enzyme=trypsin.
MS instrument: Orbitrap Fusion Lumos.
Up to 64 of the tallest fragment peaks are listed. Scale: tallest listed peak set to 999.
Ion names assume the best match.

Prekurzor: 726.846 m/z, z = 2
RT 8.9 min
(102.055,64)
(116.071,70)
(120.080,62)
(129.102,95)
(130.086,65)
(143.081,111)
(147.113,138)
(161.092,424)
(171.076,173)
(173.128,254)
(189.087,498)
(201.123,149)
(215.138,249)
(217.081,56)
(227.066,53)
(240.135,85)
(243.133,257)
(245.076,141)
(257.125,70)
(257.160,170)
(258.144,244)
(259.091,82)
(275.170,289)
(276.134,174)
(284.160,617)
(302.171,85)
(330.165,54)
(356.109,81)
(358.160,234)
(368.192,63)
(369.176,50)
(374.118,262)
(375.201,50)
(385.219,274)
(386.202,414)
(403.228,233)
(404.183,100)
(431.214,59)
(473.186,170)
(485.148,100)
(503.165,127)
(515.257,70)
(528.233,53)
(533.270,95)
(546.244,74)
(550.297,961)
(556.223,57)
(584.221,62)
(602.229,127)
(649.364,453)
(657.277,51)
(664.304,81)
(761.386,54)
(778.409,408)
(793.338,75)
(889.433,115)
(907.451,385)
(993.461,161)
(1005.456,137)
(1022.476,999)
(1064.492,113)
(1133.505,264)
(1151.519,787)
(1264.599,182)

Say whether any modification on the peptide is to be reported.
None.

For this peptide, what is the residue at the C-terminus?
Lysine, symbol K.

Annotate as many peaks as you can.
- immonium E, 102.055
- immonium F, 120.080
- y1-H2O, 129.102
- y1-NH3, 130.086
- y1, 147.113
- a2, 161.092
- b2-H2O, 171.076
- int SL-CO, 173.128
- b2, 189.087
- int SL, 201.123
- int LE-CO, 215.138
- int ED-CO, 217.081
- int ED-H2O, 227.066
- int LE, 243.133
- int ED, 245.076
- int QQ, 257.125
- y2-H2O, 257.160
- y2-NH3, 258.144
- int EE, 259.091
- y2, 275.170
- int FQ, 276.134
- b3-H2O, 284.160
- b3, 302.171
- int SLE, 330.165
- int EDE-H2O, 356.109
- int LED, 358.160
- int EDE, 374.118
- int VFQ, 375.201
- y3-H2O, 385.219
- y3-NH3, 386.202
- y3, 403.228
- b4, 431.214
- int DEEV, 473.186
- int EDEE, 503.165
- b5-H2O, 528.233
- y4-NH3, 533.270
- b5, 546.244
- y4, 550.297
- y5, 649.364
- b6-H2O, 657.277
- y6-NH3, 761.386
- y6, 778.409
- y7-H2O, 889.433
- y7, 907.451
- y8-NH3, 1005.456
- y8, 1022.476
- y9-H2O, 1133.505
- y9, 1151.519
- y10, 1264.599

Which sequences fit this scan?
1. TSLEDEEVFQQK: almost certain

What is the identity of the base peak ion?
m/z 1022.476 is assigned as y8, that is, the last 8 residues (DEEVFQQK), charge 1+.

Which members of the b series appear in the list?
b2, b3, b4 and b5.

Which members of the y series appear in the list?
y1, y2, y3, y4, y5, y6, y7, y8, y9 and y10.

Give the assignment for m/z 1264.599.
Identity of m/z 1264.599: y10 - the last 10 residues (LEDEEVFQQK), charge 1+.